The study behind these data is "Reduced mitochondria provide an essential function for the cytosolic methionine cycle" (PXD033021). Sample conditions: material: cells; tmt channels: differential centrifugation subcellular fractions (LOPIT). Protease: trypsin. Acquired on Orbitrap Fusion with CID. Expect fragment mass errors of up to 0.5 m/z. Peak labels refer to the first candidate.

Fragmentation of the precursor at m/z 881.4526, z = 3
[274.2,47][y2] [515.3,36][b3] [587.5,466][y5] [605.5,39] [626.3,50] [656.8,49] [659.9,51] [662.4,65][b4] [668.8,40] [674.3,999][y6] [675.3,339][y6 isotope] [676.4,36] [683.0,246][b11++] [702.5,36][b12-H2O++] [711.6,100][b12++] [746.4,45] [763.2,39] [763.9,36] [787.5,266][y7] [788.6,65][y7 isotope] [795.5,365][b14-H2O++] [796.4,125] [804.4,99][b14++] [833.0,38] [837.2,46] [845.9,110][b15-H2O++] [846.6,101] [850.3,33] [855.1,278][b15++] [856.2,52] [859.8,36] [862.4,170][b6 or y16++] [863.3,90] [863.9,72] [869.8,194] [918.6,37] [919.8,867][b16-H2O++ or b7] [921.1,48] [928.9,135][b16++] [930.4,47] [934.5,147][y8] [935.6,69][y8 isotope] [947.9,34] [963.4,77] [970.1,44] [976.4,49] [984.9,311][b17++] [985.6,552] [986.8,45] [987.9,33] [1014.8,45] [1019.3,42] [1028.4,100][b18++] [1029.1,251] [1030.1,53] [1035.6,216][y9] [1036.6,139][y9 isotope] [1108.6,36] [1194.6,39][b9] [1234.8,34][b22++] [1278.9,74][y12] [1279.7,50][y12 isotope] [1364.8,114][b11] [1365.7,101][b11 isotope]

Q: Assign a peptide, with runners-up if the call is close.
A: [TMT6plex]-VADFTVGC[Carbamidomethyl]DGIGSVTFLSPTDVR (almost certain)

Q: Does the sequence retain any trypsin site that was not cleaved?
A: Missed cleavages: none.

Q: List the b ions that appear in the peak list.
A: b3, b4, b9, b11, b12, b14, b15, b16, b17, b18 and b22.

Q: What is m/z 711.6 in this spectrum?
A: Peak at m/z 711.6, assigned b12++: the first 12 residues (VADFTVGCDGIG), charge 2+.

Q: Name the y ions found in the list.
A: y2, y5, y6, y7, y8, y9 and y12.